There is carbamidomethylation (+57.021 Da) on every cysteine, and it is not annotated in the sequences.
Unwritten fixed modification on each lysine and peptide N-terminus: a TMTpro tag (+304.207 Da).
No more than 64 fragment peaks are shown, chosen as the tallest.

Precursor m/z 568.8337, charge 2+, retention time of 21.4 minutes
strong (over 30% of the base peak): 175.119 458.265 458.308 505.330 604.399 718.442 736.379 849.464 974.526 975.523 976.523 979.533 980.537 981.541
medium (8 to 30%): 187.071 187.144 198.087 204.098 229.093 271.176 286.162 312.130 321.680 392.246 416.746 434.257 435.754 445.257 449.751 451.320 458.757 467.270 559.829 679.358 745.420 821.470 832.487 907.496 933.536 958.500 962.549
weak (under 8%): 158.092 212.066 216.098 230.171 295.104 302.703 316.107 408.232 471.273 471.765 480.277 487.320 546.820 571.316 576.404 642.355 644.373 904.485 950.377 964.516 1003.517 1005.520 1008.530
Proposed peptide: STGEGIIR
ID confidence: 0.99
Could also be: n/a
Calculated mass: 1135.6522 Da; Precursor mass error: +0.6 ppm; Bond coverage: 6 of 7; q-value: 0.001; Species: Mus musculus; Precursor neutral mass: 1135.653 Da
Marked peaks:
175.12 y1
849.46 b6
736.38 b5
458.31 y4
962.55 b7
679.36 b4
559.83 parent-H2O^2+
392.25 b1
271.18 y2-NH3
745.42 y7
821.47 a6
644.37 y6
158.09 y1-NH3

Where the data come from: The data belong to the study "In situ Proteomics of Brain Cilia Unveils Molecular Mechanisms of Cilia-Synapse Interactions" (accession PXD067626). Sampled organism(s): Mus musculus. Conditions of this sample: extract: streptavidin-enriched biotinylated proteins; fraction: fraction 4. Proteins were subjected to digestion with trypsin. Which fragmentation method? HCD.